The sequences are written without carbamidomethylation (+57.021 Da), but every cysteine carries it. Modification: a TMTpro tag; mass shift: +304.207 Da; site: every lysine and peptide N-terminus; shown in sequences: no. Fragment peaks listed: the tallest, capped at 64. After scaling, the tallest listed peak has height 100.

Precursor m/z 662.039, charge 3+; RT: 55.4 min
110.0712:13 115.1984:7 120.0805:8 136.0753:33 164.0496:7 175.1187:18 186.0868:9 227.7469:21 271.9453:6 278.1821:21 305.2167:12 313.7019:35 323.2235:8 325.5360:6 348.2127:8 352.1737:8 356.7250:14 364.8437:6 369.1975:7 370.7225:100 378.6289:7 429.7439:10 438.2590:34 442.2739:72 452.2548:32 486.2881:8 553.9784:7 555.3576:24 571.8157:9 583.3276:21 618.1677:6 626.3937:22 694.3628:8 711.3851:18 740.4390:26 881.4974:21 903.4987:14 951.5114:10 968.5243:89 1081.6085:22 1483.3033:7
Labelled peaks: y(1) +R (175.1187), y(3) +GH (369.1975), y(5) +TI (583.3276), y(6) +Q (711.3851), y(8) +GI (881.4974), y(9) +S (968.5243), y(10) +I (1081.6085), b(1) +H (442.2739), b(2) +I (555.3576), b(2)++ (278.1821), b(3) +A (626.3937), b(3)++ (313.7019), b(4) +N (740.4390), b(4)++ (370.7225), b(5) +Y (903.4987), b(5)++ (452.2548), y(3)-NH3 (352.1737), y(6)-NH3 (694.3628), y(9)-NH3 (951.5114), b(8)-H2O++ (571.8157), internal AN (186.0868), immonium H (110.0712), immonium Y (136.0753), whole tag (305.2167)
First choice: HIANYISGIQTIGHR
Estimated probability: 99%
Theoretical neutral mass: 1983.0975 Da | Neutral mass: 1983.095 Da | Order not shown by the fragments: G8-I9, T11-I12, G13-H14

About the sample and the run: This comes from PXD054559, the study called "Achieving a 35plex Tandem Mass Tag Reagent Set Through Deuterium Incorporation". Species: Homo sapiens. Experimental condition: material: cells. Cleaved with trypsin. Fragmentation was carried out by HCD.